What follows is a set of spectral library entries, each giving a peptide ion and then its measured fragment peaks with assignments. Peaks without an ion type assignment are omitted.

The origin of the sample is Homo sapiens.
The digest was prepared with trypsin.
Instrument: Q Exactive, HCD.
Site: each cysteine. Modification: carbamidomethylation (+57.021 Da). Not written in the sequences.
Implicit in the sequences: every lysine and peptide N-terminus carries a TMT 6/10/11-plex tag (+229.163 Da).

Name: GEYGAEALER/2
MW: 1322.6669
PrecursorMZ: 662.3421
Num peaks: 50
102.055 11 Imm-E
112.087 7 Imm-R-NH3
136.076 5 Imm-Y
157.108 3 y1-H2O
157.134 4 int AL-CO
158.092 14 y1-NH3
175.119 100 y1
185.128 4 int AL
201.087 6 int AE
215.139 4 int LE-CO
230.170 32 intact tag
243.134 8 int LE
258.109 6 int GAE
259.197 3 a1
272.124 3 int AEA
287.135 16 y2-NH3
287.192 12 b1
292.130 2 int YGA
304.162 9 y2
314.172 2 int EAL
329.146 5 int GAEA
350.135 2 int EYG
388.241 16 a2
400.219 8 y3-NH3
416.235 36 b2
417.246 6 y3
421.172 4 int EYGA
471.256 5 y4-NH3
488.283 49 y4
551.304 8 a3
579.299 17 b3
617.325 4 y5
636.321 43 b4
653.337 10 p-H2O²⁺
679.363 15 a5
688.363 4 y6
707.358 55 b5
728.360 2 y7-NH3
745.385 18 y7
808.405 20 a6
836.400 95 b6
879.443 11 a7
889.429 2 b7-H2O
891.422 2 y8-NH3
907.438 81 b7
992.527 5 a8
1020.521 19 b8
1037.491 7 y9
1121.569 4 a9
1149.562 13 b9
Est. probability: 99%

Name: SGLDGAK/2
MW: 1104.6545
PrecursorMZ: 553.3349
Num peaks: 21
230.170 91 intact tag
289.207 11 a1
317.202 19 b1
346.230 3 a2
356.214 2 b2-H2O
374.224 15 b2
376.276 34 y1
447.313 10 y2
459.314 15 a3
486.325 2 y3-H2O
487.309 15 b3
504.335 100 y3
544.330 17 p-H2O²⁺
584.326 3 b4-H2O
602.336 87 b4
619.362 19 y4
659.357 13 b5
702.399 9 a6
730.395 16 b6
732.447 6 y5
789.468 18 y6
Est. probability: 99%

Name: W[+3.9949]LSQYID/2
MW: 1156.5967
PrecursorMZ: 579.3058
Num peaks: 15
101.071 5 Imm-Q
134.045 3 y1
136.076 88 Imm-Y
230.170 16 intact tag
247.129 11 y2
420.245 31 b1
505.335 6 a2
533.329 46 b2
602.352 15 b3-H2O
620.362 38 b3
720.426 30 a4
730.410 24 b4-H2O
748.421 100 b4
883.489 32 a5
911.484 24 b5
Est. probability: 90%